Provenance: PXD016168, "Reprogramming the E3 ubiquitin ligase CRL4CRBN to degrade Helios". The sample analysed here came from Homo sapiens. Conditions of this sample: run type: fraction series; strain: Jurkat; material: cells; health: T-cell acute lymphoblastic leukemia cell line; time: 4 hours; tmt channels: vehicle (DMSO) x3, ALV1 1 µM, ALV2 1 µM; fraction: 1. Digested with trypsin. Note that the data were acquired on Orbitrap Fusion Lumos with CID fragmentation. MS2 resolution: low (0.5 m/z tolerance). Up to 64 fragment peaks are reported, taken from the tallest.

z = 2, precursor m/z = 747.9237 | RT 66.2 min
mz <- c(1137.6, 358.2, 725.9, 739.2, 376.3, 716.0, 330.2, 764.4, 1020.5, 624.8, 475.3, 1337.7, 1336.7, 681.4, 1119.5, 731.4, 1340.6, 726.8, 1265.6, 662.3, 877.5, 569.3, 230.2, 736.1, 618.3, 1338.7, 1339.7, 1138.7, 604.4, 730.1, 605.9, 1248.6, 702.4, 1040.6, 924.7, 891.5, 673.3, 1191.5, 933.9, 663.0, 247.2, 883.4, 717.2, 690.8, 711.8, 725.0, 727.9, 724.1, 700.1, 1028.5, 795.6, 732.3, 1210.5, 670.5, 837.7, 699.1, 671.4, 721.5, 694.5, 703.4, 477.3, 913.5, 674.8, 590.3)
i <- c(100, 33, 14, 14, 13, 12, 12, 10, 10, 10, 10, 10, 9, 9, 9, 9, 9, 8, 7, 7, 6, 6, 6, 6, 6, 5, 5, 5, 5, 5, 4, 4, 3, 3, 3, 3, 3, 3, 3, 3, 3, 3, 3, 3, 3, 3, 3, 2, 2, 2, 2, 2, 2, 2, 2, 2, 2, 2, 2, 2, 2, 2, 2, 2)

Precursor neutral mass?
Applying (m/z − 1.00728) × 2 yields 1493.833 Da.

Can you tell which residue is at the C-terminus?
K = lysine.

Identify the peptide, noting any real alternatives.
(+229.16)-QPYLC(+57.02)EVK(+229.16)
Estimated confidence: 99%

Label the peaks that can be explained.
376.3 (y1 +K(+229.16)); 475.3 (y2 +V); 604.4 (y3 +E); 764.4 (y4 +C(+57.02)); 877.5 (y5 +L); 1040.6 (y6 +Y); 1137.6 (y7 +P); 569.3 (y7^2+); 358.2 (b1 +(+229.16)-Q); 618.3 (b3 +PY); 731.4 (b4 +L); 891.5 (b5 +C(+57.02)); 1020.5 (b6 +E); 1119.5 (b7 +V); 330.2 (a1); 590.3 (a3); 739.2 (precursor-H2O^2+); 732.3 (b4 M+1); 1138.7 (y7 M+1)

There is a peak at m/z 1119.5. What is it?
m/z 1119.5 is assigned as b7, that is, the first 7 residues (QPYLCEV), charge 1+.

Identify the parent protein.
DNA polymerase kappa (POLK, Q9UBT6), residues 765 to 772.

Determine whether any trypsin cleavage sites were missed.
Missed cleavages: none.

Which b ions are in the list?
b1, b3, b4, b5, b6 and b7.